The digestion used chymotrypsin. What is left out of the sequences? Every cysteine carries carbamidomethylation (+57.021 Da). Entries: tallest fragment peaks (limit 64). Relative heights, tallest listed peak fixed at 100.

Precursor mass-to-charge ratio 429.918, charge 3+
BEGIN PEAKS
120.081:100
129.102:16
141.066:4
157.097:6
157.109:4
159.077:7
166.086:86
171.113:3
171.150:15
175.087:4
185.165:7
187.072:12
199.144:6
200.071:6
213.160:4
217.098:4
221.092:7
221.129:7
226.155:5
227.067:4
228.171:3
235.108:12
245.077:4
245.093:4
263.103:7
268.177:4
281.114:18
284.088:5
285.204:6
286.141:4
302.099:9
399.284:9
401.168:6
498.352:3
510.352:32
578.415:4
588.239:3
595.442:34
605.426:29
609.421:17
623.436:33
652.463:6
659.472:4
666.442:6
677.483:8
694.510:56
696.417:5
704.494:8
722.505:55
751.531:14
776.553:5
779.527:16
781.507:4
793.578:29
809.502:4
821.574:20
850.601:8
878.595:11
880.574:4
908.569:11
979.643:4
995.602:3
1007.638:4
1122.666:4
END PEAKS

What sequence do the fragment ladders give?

Charge 3+ and m/z 429.918 put the neutral mass of the precursor at 1286.732 Da.

b series, read from the N-terminus, beginning at a proton (1.007):
b2 285.204: +284.197 = tentatively K + R, order unknown
b4 510.352: +225.148 = tentatively K + P, order unknown
b5 623.436: +113.084 = L/I
b6 722.505: +99.069 = V
b7 821.574: +99.069 = V
b8 878.595: +57.021 = G
b9 1007.638: +129.043 = E
b10 1122.666: +115.028 = D
From: last b ion; to: whole peptide (MH+ - H2O); difference: 147.06 = F

Putting the steps together: {284.197}{225.148}LVVGEDF. This is not a full sequence. Read L as L or I.

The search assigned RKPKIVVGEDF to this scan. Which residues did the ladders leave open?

RK accounts for the 284.197 gap (calc. 284.196).
PK accounts for the 225.148 gap (calc. 225.148).
Total: 1286.735 Da calculated, 1286.732 Da from the precursor.

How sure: high
Fragment ions:
Imm-F 120.081
internal VG-28 129.102
internal VG 157.097
internal GE-28 159.077
y1 166.086
internal VV-28 171.150
internal IV-28 185.165
internal GE 187.072
internal VV 199.144
internal IV 213.160
internal KP 226.155
internal ED-18 227.067
internal ED 245.077
y2-18 263.103
b2-17 268.177
y2 281.114
internal GED-18 284.088
b2 285.204
internal VGE 286.141
internal GED 302.099
internal VGED 401.168
b4 510.352
a5 595.442
b5-18 605.426
b5 623.436
a6 694.510
b6-18 704.494
b6 722.505
a7 793.578
b7 821.574
a8 850.601
b8 878.595
a9 979.643
b9 1007.638
b10 1122.666